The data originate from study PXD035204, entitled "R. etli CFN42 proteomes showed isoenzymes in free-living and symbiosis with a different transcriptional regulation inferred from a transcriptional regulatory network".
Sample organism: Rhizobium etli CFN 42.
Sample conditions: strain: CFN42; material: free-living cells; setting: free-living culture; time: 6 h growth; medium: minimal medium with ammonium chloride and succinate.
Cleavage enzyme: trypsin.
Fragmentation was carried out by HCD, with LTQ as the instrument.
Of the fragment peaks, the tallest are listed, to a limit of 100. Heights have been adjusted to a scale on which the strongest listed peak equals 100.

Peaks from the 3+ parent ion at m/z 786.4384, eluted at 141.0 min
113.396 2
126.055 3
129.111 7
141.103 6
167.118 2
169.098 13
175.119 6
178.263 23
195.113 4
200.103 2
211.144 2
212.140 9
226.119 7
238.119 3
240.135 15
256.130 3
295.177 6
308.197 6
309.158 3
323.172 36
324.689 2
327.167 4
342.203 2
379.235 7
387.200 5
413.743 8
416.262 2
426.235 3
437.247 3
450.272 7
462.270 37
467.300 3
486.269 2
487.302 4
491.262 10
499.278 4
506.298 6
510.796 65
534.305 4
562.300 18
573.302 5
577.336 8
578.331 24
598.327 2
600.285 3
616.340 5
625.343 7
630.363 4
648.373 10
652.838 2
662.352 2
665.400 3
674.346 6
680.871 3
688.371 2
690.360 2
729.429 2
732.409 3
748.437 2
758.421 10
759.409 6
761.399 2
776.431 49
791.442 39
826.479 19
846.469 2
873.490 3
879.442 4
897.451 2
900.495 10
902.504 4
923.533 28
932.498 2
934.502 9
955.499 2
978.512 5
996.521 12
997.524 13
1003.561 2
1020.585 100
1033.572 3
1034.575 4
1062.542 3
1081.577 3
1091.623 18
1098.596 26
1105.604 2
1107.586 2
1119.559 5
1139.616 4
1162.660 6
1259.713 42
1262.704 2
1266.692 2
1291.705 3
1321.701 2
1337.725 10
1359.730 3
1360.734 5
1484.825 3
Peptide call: PTPPIAAQPPQPAAPPPIEAAGLR
Probability correct: 0.99
Alternatives: none
Mods: none
Mass error: +1.3 ppm
Intensity explained: 75%
Bond coverage: 16 of 23
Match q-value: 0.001
Taxon: Rhizobium etli
Assignments:
* 141.10 = internal-PA-CO
* 167.12 = internal-PP-CO
* 169.10 = internal-PA
* 175.12 = y1
* 195.11 = internal-PP
* 200.10 = internal-AQ
* 211.14 = internal-PI
* 226.12 = internal-QP
* 240.14 = internal-PAA
* 308.20 = internal-PPI
* 323.17 = internal-QPP
* 379.24 = internal-PPIA
* 413.74 = y8^2
* 416.26 = y4
* 450.27 = internal-PPIAA
* 462.27 = y9^2
* 487.30 = y5
* 491.26 = internal-PPQPA
* 506.30 = b5
* 510.80 = y10^2
* 562.30 = internal-PPQPAA
* 577.34 = b6
* 578.33 = internal-PPIAAQ
* 598.33 = y6-H2O
* 616.34 = y6
* 630.36 = y13^2
* 648.37 = b7
* 729.43 = y7
* 748.44 = a8
* 758.42 = b8-H2O
* 759.41 = b8-NH3
* 776.43 = b8
* 791.44 = y16^2
* 826.48 = y8
* 846.47 = y17-H2O^2
* 873.49 = b9
* 923.53 = y9
* 1003.56 = y10-NH3
* 1020.59 = y10
* 1081.58 = b11-NH3
* 1091.62 = y11
* 1098.60 = b11
* 1162.66 = y12
* 1259.71 = y13
* 1266.69 = b13
* 1337.73 = b14
* 1484.83 = y15